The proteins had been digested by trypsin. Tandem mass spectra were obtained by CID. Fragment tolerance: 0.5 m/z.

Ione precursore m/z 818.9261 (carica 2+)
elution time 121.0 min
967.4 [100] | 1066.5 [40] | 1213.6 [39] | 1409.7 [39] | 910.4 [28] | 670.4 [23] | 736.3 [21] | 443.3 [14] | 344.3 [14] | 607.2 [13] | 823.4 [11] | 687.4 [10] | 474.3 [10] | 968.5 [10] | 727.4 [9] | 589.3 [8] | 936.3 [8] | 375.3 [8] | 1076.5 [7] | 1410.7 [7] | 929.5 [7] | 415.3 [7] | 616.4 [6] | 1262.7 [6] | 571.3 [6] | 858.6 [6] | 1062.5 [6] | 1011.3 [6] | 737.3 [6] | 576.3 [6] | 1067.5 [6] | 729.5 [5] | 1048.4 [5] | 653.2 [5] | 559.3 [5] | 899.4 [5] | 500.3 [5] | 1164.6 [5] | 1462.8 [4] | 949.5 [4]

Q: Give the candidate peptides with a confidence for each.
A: NIPVFVGSSFDVEAR
Estimated probability: 0.99
Next best: none close

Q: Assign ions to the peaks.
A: y9 (967.4); y10 (1066.5); y11 (1213.6); y13 (1409.7); y8 (910.4); b6 (670.4); y6 (736.3); y11 2+ (607.2); y7 (823.4); y4 (474.3); y9 iso1 (968.5); b7 (727.4); y5 (589.3); y3 (375.3); y13 iso1 (1410.7); b12 (1262.7); y6 iso1 (737.3); y10 iso1 (1067.5); b14 (1462.8); y9-H2O (949.5)

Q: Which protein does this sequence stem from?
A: Aspartokinase (lysC, Q6MRF3, Bdellovibrio bacteriovorus), residues 282 to 296.

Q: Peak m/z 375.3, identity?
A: At m/z 375.3: y3, corresponding to the last 3 residues (EAR), charge 1+.

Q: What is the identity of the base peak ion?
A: Identity of m/z 967.4: y9 - the last 9 residues (GSSFDVEAR), charge 1+.